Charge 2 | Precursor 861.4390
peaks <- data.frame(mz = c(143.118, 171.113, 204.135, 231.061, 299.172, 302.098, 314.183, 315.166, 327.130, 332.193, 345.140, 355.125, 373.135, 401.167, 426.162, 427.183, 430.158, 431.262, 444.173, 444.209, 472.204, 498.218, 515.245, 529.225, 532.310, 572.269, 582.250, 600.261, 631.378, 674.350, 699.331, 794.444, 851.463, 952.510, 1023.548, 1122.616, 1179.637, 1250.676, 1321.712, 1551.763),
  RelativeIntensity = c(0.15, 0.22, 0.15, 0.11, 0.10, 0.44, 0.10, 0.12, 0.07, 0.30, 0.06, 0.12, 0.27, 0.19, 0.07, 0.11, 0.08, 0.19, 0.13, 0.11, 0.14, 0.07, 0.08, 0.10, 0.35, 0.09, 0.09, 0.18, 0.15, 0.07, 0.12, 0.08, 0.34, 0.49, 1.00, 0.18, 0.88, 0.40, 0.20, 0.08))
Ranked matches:
  VAN(deam)DAAGVATGYVTVQGK [firm]
PTMs: deamidation on N3
Formula: C74H120N20O27
Theoretical neutral mass: 1720.8632 Da
Precursor mass error: +0.2 ppm
Protein match: Flagellin (fliC, Q0JYN2)
Species: Cupriavidus necator
Observed mass: 1720.863 Da
Assignments: 143.118 = a2, 171.113 = b2, 204.135 = y2, 231.061 = internal-N(deam)D, 299.172 = internal-AAGV, 302.098 = internal-AN(deam)D, 314.183 = y3-H2O, 315.166 = y3-NH3, 332.193 = y3, 373.135 = internal-AN(deam)DA, 401.167 = b4, 431.262 = y4, 444.209 = a5, 472.204 = b5, 532.310 = y5, 572.269 = a7, 582.250 = b7-H2O, 600.261 = b7, 631.378 = y6, 699.331 = b8, 794.444 = y7, 851.463 = y8, 952.510 = y9, 1023.548 = y10, 1122.616 = y11, 1179.637 = y12, 1250.676 = y13, 1321.712 = y14, 1551.763 = y16

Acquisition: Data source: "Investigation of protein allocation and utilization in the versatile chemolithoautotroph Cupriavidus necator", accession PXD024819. Source organism: Cupriavidus necator H16. Sample conditions: strain: H16 (DSM 428); genome: GCA_000009285.2; material: whole cells; setting: chemostat steady state; medium: minimal medium, ammonium limitation (fructose carbon source); dilution rate: 0.25 per hour. The proteins had been digested by trypsin. The spectra come from Q Exactive HF, and fragmentation was by HCD.